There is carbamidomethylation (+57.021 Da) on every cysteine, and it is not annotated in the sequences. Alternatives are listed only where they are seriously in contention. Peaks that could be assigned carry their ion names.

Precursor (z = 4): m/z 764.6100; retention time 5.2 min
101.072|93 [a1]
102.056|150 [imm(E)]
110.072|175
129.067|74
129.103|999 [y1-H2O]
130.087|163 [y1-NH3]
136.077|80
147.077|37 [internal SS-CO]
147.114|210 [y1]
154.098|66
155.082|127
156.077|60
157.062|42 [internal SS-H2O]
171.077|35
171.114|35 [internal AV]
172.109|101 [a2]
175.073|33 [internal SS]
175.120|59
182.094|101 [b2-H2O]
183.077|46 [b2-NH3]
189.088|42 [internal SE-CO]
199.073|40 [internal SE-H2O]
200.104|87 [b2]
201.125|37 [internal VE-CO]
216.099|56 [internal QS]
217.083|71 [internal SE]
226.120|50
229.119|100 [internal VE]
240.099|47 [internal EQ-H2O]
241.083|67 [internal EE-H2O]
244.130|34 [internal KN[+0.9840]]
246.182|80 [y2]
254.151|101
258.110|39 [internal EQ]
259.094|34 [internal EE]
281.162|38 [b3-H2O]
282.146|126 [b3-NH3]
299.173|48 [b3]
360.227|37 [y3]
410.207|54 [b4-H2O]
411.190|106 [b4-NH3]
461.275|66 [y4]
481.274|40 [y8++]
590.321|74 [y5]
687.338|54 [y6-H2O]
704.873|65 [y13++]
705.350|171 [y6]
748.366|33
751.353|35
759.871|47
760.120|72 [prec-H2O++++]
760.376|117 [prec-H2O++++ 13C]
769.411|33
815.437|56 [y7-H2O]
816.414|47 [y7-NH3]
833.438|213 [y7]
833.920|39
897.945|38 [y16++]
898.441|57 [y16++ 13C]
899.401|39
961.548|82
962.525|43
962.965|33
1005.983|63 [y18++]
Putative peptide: QAVEMKN[+0.9840]DKSEEEQSSSSVKKDETNVK, probability 45% / QAVEMKNDKSEEEQSSSSVKKDETNVK isolated at M+1, probability 20% / QAVEMKNDKSEEEQ[+0.9840]SSSSVKKDETNVK, probability 20%
Protein: Heterogeneous nuclear ribonucleoproteins C1/C2 (HNRNPC, P07910)

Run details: This sample is of Homo sapiens origin. Experimental condition: material: peripheral blood mononuclear cells; treatment: inflammatory stimulation plus dexamethasone; extract: nuclear proteins; method: Q Exactive LC-MS/MS. Digested with trypsin. How were the ions fragmented? By HCD.